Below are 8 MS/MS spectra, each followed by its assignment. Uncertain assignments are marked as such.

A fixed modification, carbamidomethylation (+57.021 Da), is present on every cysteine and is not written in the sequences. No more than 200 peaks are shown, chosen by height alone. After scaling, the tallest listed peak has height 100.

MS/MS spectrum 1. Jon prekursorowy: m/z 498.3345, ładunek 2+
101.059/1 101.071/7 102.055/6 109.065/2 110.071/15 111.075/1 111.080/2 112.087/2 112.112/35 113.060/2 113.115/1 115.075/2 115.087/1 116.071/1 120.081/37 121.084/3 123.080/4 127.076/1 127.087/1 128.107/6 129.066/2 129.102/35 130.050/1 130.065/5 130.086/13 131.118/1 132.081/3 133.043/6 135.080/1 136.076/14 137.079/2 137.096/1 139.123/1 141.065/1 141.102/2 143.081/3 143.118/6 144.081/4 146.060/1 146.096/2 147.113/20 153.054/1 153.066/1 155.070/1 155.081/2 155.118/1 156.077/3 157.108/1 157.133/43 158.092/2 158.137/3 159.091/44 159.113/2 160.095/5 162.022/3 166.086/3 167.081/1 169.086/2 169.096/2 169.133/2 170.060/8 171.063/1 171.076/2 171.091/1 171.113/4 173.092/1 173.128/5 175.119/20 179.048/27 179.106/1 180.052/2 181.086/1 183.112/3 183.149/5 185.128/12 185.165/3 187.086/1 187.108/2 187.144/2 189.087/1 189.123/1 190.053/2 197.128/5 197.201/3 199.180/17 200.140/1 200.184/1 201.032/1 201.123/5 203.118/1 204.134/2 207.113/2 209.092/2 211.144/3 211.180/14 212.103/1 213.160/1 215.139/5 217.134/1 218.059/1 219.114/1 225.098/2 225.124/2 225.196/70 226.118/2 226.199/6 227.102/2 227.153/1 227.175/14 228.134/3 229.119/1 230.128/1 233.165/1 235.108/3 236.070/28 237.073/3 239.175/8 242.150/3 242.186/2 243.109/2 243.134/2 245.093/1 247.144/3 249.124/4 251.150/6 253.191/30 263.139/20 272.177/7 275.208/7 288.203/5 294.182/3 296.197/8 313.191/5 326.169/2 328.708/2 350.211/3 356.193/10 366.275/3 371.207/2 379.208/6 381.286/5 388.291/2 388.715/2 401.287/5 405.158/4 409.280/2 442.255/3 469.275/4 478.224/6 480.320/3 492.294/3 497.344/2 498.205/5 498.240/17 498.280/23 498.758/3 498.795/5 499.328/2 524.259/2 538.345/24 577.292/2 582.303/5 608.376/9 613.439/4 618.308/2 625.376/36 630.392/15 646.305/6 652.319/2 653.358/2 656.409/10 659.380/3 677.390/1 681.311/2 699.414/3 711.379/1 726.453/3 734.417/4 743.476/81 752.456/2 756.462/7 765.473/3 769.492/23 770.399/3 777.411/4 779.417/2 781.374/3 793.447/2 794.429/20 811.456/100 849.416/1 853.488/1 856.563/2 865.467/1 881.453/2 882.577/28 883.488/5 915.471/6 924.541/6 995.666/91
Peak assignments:
147.113	y1
275.208	y2
388.291	y3
630.392	y5
743.476	y6
856.563	y7
253.191	b2
366.275	b3
480.320	b4
608.376	b5
129.102	y1-H2O
130.086	y1-NH3
726.453	y6-NH3
112.112	a1
225.196	a2
995.666	precursor
356.193	internal-LNQ
469.275	internal-LLNQ
101.071	imm Q
113.115	a1+i
226.199	a2+i
Ranking:
#1 (+26)-LLLNQLKK (less likely, 30%)
Precursor neutral mass: 994.654 Da

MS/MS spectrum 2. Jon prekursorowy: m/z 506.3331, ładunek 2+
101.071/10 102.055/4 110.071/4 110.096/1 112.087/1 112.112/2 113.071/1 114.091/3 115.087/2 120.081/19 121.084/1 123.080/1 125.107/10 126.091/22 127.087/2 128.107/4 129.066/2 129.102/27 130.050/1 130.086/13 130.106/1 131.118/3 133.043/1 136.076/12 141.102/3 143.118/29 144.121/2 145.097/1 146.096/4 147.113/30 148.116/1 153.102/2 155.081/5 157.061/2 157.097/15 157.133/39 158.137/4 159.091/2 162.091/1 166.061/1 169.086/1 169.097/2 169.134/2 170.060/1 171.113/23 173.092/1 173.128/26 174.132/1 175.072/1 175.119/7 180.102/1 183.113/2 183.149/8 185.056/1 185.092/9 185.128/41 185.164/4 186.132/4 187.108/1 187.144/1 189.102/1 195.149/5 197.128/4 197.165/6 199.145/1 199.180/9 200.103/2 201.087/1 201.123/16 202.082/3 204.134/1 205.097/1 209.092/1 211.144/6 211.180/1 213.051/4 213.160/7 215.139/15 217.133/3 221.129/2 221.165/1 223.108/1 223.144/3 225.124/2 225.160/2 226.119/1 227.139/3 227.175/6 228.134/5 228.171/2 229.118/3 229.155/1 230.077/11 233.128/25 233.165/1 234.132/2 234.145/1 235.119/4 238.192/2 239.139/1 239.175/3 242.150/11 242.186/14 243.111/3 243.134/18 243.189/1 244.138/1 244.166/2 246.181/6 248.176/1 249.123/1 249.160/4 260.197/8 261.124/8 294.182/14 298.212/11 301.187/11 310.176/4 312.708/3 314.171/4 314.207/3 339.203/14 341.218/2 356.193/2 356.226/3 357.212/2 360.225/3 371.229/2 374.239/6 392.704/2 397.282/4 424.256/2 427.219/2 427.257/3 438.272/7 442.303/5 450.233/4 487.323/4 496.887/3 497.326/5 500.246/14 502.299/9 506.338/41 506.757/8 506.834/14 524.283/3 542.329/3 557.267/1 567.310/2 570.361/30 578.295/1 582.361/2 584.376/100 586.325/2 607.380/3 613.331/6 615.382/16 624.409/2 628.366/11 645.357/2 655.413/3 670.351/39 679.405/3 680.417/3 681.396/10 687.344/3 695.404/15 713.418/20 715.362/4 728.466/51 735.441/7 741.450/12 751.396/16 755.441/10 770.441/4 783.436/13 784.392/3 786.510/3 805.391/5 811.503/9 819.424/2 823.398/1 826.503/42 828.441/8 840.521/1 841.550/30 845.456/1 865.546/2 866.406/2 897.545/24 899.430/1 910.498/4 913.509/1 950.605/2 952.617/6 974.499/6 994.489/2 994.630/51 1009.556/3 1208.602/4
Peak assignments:
147.113	y1
260.197	y2
502.299	y4
615.382	y5
728.466	y6
841.550	y7
397.282	b3
624.409	b5
312.708	b5²⁺
865.546	b7
129.102	y1-H2O
130.086	y1-NH3
242.186	y2-H2O
371.229	y3-NH3
356.226	y6-NH3²⁺
607.380	b5-NH3
735.441	b6-NH3
143.118	a1
497.326	precursor-H2O²⁺
101.071	imm Q
126.091	imm K(ac)-NH3
130.106	y1-H2O+i
144.121	a1+i
148.116	y1+i
243.189	y2-H2O+i
Ranking:
#1 K(ac)LLLNQLK (about even, 45%)
#2 (ac)-KLLLNQLK (about even, 45%)
Precursor neutral mass: 1010.652 Da

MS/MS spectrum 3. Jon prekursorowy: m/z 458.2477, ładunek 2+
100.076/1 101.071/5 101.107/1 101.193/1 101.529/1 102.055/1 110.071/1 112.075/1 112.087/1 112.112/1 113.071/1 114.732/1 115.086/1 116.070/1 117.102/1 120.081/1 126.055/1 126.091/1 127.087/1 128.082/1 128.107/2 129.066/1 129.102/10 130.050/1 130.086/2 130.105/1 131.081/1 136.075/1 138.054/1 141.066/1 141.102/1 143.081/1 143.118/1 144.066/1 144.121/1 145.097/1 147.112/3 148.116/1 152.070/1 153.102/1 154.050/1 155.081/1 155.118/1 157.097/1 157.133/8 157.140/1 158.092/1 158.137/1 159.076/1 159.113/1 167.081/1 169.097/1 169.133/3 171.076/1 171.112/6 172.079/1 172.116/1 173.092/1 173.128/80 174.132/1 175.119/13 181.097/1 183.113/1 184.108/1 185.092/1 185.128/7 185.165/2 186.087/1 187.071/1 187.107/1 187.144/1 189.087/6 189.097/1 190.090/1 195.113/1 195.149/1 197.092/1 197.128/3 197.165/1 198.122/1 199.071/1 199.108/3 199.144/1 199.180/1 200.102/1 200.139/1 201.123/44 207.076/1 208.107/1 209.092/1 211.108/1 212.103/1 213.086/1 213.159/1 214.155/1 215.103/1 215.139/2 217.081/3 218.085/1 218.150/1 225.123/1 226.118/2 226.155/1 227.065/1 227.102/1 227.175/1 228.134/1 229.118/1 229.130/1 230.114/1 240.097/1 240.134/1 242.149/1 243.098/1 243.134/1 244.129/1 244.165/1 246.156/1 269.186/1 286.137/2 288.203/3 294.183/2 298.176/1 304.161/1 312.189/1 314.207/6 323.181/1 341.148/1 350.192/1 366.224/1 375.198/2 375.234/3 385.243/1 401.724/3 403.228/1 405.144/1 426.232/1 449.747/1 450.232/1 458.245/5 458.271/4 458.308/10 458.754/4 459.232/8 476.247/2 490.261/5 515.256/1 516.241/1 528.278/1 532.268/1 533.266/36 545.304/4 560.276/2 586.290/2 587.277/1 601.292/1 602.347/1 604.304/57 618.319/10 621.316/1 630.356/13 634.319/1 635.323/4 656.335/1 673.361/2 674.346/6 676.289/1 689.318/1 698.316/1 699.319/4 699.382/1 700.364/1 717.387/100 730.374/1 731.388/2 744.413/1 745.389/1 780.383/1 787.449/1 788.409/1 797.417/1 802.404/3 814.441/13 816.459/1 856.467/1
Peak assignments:
175.119	y1
288.203	y2
375.234	y3
490.261	y4
618.319	y5
717.387	y6
814.441	y7
199.108	b2
298.176	b3
426.232	b4
158.092	y1-NH3
601.292	y5-NH3
699.382	y6-H2O
700.364	y6-NH3
350.192	y6-H2O²⁺
797.417	y7-NH3
181.097	b2-H2O
171.112	a2
458.245	precursor²⁺
101.071	imm Q
112.087	imm R-NH3
172.116	a2+i
Ranking:
#1 TPVQN(deam)SLR (almost certain, 98%)
Precursor mass error: -1.4 ppm
Matched intensity: 29%
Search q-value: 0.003
Precursor neutral mass: 914.481 Da
Order taken from the database: none

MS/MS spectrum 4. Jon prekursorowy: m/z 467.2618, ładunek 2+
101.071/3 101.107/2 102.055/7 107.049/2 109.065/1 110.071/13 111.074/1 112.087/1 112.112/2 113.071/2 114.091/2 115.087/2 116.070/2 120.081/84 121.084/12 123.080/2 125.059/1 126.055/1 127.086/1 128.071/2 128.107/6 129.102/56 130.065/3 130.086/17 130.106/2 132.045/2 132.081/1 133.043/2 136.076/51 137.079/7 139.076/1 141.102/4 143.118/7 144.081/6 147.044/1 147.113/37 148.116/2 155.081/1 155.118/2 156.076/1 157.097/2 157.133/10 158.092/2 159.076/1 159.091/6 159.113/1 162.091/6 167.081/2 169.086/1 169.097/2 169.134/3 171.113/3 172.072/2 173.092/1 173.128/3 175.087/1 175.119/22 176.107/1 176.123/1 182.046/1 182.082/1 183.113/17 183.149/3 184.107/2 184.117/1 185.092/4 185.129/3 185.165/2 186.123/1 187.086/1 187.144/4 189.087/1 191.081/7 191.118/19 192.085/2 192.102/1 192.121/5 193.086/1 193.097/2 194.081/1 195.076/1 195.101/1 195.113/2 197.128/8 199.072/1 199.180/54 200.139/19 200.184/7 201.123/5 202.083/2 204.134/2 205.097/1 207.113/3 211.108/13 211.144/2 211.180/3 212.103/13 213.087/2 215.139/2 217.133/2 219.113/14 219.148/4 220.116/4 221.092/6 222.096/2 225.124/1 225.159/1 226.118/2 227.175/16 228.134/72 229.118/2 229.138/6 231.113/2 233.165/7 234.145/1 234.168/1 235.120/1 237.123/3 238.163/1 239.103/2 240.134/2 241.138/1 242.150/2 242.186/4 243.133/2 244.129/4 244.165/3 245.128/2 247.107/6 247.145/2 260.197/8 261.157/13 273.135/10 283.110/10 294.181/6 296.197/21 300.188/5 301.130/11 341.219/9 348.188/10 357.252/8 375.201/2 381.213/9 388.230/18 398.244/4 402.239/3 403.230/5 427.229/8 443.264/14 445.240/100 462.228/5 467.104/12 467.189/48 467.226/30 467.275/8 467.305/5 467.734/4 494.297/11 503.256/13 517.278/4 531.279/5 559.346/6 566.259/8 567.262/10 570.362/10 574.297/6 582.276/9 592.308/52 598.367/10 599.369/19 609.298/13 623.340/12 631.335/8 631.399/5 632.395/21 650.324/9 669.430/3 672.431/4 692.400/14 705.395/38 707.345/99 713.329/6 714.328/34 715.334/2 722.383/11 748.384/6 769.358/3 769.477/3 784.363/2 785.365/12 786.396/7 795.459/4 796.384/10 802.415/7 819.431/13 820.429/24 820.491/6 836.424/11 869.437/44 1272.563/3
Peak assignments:
147.113	y1
261.157	y2
348.188	y3
445.240	y4
592.308	y5
705.395	y6
819.431	y7
228.134	b2
341.219	b3
129.102	y1-H2O
130.086	y1-NH3
244.129	y2-NH3
427.229	y4-H2O
574.297	y5-H2O
802.415	y7-NH3
211.108	b2-NH3
200.139	a2
375.201	internal-NIF
101.107	imm K
120.081	imm F
121.084	imm F+i
130.106	y1-H2O+i
148.116	y1+i
229.138	b2+i
820.429	y7+i
Ranking:
#1 LNIFPSNK at M+1 (highly likely, 90%)
Matched intensity: 34%
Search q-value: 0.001
Precursor neutral mass: 932.509 Da (M+1 peak)
Order taken from the database: none

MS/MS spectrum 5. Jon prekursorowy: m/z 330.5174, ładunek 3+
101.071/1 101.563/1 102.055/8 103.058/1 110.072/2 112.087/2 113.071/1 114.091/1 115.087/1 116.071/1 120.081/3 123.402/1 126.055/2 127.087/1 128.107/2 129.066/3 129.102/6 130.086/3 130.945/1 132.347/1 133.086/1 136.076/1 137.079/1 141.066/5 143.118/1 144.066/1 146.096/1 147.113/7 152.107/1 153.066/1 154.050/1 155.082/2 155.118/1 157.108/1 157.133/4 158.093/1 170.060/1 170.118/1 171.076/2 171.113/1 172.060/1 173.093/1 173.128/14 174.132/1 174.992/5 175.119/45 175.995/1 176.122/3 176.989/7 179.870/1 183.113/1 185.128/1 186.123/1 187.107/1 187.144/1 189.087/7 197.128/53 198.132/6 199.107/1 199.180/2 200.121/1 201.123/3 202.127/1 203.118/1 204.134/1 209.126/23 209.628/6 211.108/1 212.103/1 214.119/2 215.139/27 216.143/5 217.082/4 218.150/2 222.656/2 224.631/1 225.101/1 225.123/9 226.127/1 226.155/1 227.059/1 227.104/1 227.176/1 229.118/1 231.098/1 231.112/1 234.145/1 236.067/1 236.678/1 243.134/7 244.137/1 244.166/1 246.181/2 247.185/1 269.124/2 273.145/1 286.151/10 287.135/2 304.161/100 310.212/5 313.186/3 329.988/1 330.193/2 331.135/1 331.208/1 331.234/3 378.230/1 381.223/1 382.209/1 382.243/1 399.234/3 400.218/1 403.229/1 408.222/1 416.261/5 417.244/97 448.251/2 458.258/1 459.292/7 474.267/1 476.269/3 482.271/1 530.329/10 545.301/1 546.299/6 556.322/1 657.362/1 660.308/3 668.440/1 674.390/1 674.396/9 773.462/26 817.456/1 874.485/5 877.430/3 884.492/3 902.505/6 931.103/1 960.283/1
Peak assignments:
175.119	y1
304.161	y2
417.244	y3
209.126	y3²⁺
902.505	y7
189.087	b2
157.108	y1-H2O
158.093	y1-NH3
286.151	y2-H2O
287.135	y2-NH3
399.234	y3-H2O
400.218	y3-NH3
200.121	y3-H2O²⁺
884.492	y7-H2O
171.076	b2-H2O
214.119	b4-NH3²⁺
173.128	internal-TV-CO
183.113	internal-TV-H2O
201.123	internal-TV
215.139	internal-EL-CO
225.123	internal-EL-H2O
243.134	internal-EL
102.055	imm E
112.087	imm R-NH3
103.058	imm E+i
174.132	internal-TV-CO+i
176.122	y1+i
202.127	internal-TV+i
209.628	y3²⁺+i
216.143	internal-EL-CO+i
226.127	internal-EL-H2O+i
244.137	internal-EL+i
Ranking:
#1 STVRELER (about even, 40%)
Precursor neutral mass: 988.530 Da

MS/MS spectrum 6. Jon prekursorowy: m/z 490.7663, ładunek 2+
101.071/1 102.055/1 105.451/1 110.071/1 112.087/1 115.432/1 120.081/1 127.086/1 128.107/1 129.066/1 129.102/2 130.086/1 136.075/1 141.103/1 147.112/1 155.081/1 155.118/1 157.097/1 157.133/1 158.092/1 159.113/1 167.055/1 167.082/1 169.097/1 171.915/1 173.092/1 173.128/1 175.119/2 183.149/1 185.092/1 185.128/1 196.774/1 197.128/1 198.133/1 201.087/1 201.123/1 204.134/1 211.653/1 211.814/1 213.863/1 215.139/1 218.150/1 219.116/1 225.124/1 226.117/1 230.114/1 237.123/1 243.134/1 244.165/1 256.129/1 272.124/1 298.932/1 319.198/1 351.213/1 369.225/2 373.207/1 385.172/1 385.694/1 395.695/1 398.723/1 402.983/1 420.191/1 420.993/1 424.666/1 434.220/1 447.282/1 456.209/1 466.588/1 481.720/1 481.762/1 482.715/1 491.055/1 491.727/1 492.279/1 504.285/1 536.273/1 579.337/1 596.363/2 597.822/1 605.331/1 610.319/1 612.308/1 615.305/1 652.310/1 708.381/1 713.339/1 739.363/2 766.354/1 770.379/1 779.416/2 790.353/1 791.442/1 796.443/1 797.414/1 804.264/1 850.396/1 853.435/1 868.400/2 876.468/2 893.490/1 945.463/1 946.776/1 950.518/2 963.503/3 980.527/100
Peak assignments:
175.119	y1
369.225	y3
596.363	y5
796.443	y7
398.723	y7²⁺
893.490	y8
185.092	b2
256.129	b3
385.172	b4
456.209	b5
612.308	b6
158.092	y1-NH3
351.213	y3-H2O
579.337	y5-NH3
708.381	y6-NH3
779.416	y7-NH3
876.468	y8-NH3
167.082	b2-H2O
157.097	a2
481.762	precursor-H2O²⁺
980.527	precursor
102.055	imm E
112.087	imm R-NH3
Ranking:
#1 SPAEARPPR (highly likely, 90%)
Precursor mass error: -1.9 ppm
Matched intensity: 73%
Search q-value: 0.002
Precursor neutral mass: 979.518 Da
Order taken from the database: none

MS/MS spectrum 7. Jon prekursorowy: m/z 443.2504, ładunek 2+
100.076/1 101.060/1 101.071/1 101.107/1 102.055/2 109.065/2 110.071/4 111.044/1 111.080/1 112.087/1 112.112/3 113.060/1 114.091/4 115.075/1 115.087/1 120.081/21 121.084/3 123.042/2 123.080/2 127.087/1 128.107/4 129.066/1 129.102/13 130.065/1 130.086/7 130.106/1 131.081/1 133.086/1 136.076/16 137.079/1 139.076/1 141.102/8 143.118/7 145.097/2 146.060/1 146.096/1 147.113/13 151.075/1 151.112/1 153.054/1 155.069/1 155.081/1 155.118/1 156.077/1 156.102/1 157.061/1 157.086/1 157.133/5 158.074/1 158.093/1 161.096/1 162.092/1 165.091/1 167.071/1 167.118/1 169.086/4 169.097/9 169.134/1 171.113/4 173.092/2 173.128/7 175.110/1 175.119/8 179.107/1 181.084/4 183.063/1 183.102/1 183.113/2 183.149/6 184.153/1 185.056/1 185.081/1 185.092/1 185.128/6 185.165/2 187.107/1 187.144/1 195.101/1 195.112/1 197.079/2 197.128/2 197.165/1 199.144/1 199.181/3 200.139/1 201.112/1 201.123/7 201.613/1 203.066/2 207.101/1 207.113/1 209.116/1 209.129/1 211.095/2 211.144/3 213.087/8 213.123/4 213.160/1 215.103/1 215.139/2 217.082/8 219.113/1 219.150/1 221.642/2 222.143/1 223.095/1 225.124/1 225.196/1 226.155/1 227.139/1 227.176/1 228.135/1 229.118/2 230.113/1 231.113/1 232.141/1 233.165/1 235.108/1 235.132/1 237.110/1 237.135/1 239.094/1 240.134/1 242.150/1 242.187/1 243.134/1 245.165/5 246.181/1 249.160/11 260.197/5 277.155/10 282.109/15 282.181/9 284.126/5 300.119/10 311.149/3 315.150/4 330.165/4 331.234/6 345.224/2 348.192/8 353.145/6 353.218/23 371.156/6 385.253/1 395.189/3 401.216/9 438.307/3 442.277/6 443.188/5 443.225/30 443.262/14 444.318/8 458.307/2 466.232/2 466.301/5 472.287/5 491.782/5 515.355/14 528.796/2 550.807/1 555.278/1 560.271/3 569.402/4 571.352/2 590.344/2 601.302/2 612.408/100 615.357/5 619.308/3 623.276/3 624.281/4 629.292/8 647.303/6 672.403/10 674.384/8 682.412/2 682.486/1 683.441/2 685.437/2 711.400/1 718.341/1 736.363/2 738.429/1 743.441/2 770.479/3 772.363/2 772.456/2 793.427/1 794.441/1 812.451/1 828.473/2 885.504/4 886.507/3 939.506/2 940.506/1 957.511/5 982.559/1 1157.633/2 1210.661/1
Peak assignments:
147.113	y1
260.197	y2
331.234	y3
515.355	y5
612.408	y6
683.441	y7
770.479	y8
203.066	b2
371.156	b4
555.278	b6
129.102	y1-H2O
130.086	y1-NH3
242.187	y2-H2O
185.056	b2-H2O
353.145	b4-H2O
885.504	precursor
240.134	internal-APA
282.181	internal-PAL
353.218	internal-APAL
466.301	internal-PALAI
101.107	imm K
130.106	y1-H2O+i
886.507	precursor+i
Ranking:
#1 DSAPALAIK (highly likely, 90%)
Precursor mass error: -11.8 ppm
Matched intensity: 31%
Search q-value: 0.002
Precursor neutral mass: 884.486 Da
Order taken from the database: A5-L6

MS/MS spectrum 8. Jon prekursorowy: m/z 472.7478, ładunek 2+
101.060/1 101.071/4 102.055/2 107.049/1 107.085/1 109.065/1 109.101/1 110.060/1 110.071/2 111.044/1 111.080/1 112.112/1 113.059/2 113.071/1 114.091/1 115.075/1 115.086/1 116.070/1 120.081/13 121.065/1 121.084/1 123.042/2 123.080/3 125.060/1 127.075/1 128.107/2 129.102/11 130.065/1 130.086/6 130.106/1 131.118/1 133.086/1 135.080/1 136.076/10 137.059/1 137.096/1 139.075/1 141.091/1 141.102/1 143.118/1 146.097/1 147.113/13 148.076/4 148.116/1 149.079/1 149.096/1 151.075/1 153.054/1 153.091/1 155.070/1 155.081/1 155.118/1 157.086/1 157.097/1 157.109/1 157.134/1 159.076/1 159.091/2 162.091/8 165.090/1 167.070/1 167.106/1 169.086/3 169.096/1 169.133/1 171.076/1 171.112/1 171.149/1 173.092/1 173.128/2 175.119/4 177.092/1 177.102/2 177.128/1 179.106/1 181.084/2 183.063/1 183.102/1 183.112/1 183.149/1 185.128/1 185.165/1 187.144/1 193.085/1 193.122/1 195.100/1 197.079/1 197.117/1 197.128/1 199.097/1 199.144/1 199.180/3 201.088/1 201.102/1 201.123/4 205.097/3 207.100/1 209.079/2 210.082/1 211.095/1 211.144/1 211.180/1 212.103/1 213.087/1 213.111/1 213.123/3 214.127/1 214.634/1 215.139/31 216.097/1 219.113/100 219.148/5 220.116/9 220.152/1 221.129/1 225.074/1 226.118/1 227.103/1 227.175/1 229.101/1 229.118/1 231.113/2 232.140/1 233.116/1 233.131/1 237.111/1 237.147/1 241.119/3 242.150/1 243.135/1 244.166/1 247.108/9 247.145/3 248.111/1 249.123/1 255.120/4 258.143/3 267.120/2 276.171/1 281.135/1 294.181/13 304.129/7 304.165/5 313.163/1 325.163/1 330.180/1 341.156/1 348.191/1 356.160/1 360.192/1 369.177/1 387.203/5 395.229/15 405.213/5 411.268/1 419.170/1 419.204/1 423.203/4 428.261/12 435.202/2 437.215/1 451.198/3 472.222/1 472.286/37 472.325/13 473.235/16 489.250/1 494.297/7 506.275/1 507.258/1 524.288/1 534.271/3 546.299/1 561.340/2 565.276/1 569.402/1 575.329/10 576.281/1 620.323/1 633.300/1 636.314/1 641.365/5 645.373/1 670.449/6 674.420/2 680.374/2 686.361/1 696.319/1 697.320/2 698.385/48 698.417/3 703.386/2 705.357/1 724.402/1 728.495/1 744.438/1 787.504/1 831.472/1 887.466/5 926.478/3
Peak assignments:
147.113	y1
294.181	y2
395.229	y3
494.297	y4
641.365	y5
698.385	y6
247.108	b2
304.129	b3
451.198	b4
129.102	y1-H2O
130.086	y1-NH3
276.171	y2-H2O
680.374	y6-H2O
633.300	b6-H2O
219.113	a2
423.203	a4
173.128	internal-VT-CO
177.102	internal-FG-CO
183.112	internal-VT-H2O
201.123	internal-VT
205.097	internal-FG
219.148	internal-FV-CO
221.129	internal-TF-CO
231.113	internal-TF-H2O
247.145	internal-FV
249.123	internal-TF
304.165	internal-GFV
330.180	internal-FVT-H2O
348.191	internal-FVT
405.213	internal-GFVT
120.081	imm F
121.084	imm F+i
130.106	y1-H2O+i
148.116	y1+i
220.116	a2+i
220.152	internal-FV-CO+i
248.111	b2+i
Ranking:
#1 (ac)-GFGFVTFK (more likely than not, 65%)
Precursor neutral mass: 943.481 Da

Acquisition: Biological source: Nicotiana benthamiana. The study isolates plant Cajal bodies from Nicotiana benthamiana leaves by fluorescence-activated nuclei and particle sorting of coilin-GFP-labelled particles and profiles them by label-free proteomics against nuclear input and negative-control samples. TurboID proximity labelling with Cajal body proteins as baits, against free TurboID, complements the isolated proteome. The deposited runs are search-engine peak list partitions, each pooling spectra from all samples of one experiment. Enzyme: trypsin. Peaks come from MaxQuant's processed lists, in which most multiply charged fragments are given as 1+.